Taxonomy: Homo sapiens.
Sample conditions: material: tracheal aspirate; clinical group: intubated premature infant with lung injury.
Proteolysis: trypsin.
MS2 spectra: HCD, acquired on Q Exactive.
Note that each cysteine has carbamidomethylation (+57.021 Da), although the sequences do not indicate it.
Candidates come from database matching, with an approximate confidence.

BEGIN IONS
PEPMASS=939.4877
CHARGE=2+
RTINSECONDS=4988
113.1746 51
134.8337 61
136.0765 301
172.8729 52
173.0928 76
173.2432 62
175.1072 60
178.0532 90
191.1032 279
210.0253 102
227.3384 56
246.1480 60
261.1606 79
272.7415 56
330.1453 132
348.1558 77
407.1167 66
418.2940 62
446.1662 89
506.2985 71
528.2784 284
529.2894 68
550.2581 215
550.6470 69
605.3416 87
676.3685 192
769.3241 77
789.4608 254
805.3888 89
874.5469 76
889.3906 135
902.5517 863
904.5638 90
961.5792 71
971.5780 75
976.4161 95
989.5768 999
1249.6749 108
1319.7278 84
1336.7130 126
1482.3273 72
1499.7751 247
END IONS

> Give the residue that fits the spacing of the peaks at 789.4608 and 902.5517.
The difference is 113.0909, which corresponds to leucine or isoleucine (L/I), residue mass 113.0841.

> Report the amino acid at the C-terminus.
Alanine (A)

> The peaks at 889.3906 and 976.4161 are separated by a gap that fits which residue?
The distance between the peaks is 87.0255, which fits the residue mass of serine (S), 87.0320.

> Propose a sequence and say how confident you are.
RYTIAALLSPYSYSTTA (confident, 99%)

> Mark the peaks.
136.0765 imm(Y), 173.0928 y(2)-H2O, 191.1032 y(2), 330.1453 internal SPY-H2O, 348.1558 internal SPY, 605.3416 b(5), 676.3685 b(6), 789.4608 b(7), 874.5469 a(8), 889.3906 y(8), 902.5517 b(8), 961.5792 a(9), 971.5780 b(9)-H2O, 976.4161 y(9), 989.5768 b(9), 1249.6749 b(11), 1336.7130 b(12), 1499.7751 b(13)